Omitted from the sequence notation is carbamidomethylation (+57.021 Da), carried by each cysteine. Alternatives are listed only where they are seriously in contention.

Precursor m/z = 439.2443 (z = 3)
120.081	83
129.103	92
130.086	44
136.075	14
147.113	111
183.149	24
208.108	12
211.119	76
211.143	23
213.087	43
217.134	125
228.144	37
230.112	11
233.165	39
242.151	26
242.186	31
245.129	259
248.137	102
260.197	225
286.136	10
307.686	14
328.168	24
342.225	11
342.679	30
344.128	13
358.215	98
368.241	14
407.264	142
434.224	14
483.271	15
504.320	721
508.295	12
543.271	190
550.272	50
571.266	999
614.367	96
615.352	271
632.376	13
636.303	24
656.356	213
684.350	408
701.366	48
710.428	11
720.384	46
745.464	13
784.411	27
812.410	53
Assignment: ARPDMLQPFLK
Estimated confidence: 99%
Formula: C60H98N16O15S | Error: -0.6 ppm | Bonds covered: 7 of 10 | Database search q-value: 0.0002 | Protein match: U5 small nuclear ribonucleoprotein 200 kDa helicase (LOC113505650, A0A7E5WTU0) | Neutral mass: 1314.711 Da | Residues the ladder does not order: A1-R2, P3-M5
Interpreted peaks: 120.08 -> immonium F, 129.10 -> y(1)-H2O, 130.09 -> y(1)-NH3, 147.11 -> y(1), 211.12 -> b(2)-NH3, 213.09 -> internal PD, 217.13 -> internal PF-CO, 228.14 -> b(2), 242.15 -> internal LQ, 242.19 -> y(2)-H2O, 245.13 -> internal PF, 260.20 -> y(2), 286.14 -> b(5)^2, 342.68 -> b(6)^2, 344.13 -> internal PDM, 358.22 -> internal PFL, 407.26 -> y(3), 504.32 -> y(4), 543.27 -> a(5), 571.27 -> b(5), 615.35 -> y(5)-NH3, 632.38 -> y(5), 656.36 -> a(6), 684.35 -> b(6), 745.46 -> y(6), 784.41 -> a(7), 812.41 -> b(7)

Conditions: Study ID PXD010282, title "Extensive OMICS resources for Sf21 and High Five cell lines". The study's record names Spodoptera frugiperda and Trichoplusia ni. Conditions of this sample: strain: High Five; material: cells; extract: tryptic peptides, high pH reversed-phase prefractionated; method: MaxQuant Andromeda peak list, HCD FTMS. Enzyme used for proteolysis: trypsin. Fragment peaks have been charge-reduced to 1+ wherever their charge could be determined.